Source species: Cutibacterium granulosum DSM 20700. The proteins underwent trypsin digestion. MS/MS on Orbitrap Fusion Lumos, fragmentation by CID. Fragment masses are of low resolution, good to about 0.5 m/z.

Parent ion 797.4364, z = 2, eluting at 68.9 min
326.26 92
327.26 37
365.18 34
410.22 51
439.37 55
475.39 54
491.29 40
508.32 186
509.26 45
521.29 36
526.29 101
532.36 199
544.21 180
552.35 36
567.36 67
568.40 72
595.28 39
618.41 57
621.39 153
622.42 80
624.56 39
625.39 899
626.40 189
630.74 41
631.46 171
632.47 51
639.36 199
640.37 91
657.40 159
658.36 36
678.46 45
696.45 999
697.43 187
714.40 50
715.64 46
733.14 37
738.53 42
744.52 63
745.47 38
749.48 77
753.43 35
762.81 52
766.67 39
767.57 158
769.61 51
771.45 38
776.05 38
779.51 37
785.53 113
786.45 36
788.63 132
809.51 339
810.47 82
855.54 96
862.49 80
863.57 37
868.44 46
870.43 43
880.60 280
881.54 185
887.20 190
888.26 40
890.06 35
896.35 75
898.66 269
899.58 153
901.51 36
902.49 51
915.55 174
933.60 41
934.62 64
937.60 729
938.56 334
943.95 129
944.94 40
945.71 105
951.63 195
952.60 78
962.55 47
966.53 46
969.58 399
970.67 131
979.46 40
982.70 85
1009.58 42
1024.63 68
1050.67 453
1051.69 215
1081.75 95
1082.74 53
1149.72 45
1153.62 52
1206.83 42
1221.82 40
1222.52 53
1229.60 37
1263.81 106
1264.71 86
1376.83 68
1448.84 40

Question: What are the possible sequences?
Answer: {"TTQGGVLGALAPYFAK": "firm"}

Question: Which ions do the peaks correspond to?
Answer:
y3+: 365.18
b6-H2O+: 526.29
b6+: 544.21
y5+: 625.39
y5+ iso1: 626.40
b7-H2O+: 639.36
b7+: 657.40
b7+ iso1: 658.36
y6-H2O+: 678.46
y6+: 696.45
b8+: 714.40
b9+: 785.53
b9+ iso1: 786.45
prec-H2O++: 788.63
y7+: 809.51
y7+ iso1: 810.47
y8-H2O+: 862.49
y8+: 880.60
b10+: 898.66
b10+ iso1: 899.58
y9+: 937.60
y9+ iso1: 938.56
b11-H2O+: 951.63
b11+: 969.58
b11+ iso1: 970.67
y10+: 1050.67
y10+ iso1: 1051.69
y11+: 1149.72
y12+: 1206.83
y13+: 1263.81
y13+ iso1: 1264.71
b14+: 1376.83

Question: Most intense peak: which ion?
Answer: m/z 696.45 is identified as y6+, representing the last 6 residues (APYFAK), charge 1+.

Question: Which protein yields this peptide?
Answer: PTS sugar transporter subunit IIA (H641_07407, U1F8M4), residues 121 to 136.

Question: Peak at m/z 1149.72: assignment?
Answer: You are looking at y11+ at m/z 1149.72, which corresponds to the last 11 residues (VLGALAPYFAK), charge 1+.